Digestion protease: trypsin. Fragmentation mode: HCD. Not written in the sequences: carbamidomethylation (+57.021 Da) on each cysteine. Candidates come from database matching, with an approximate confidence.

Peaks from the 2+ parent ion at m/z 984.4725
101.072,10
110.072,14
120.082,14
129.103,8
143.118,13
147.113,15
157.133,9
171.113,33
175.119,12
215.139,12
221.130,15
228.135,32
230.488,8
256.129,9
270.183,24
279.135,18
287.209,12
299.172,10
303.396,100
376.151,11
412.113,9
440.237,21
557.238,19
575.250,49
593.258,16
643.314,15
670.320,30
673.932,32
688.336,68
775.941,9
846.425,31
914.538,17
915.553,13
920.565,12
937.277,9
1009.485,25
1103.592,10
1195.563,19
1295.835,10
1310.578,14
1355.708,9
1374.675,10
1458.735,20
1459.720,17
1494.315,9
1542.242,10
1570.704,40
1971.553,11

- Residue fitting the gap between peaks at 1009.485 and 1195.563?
  The gap comes to 186.078. The residue that fits is tryptophan (W), residue mass 186.079.

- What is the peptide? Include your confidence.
  AVVQPYDWYGSYVHQR, fairly confident, 90%

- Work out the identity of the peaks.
  101.072 Q immonium, 110.072 H immonium, 143.118 a(2), 171.113 b(2), 175.119 y(1), 270.183 b(3), 376.151 int(PYD), 440.237 y(3), 846.425 y(7), 1009.485 y(8), 1195.563 y(9), 1310.578 y(10), 1570.704 y(12)

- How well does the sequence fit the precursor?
  Calculation gives m/z 984.4736, hence an error of -1.1 ppm.

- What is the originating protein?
  RE37361p (Sardh, Q8IGS5), residues 499 to 514 (not unique: other genes encoding it, 1).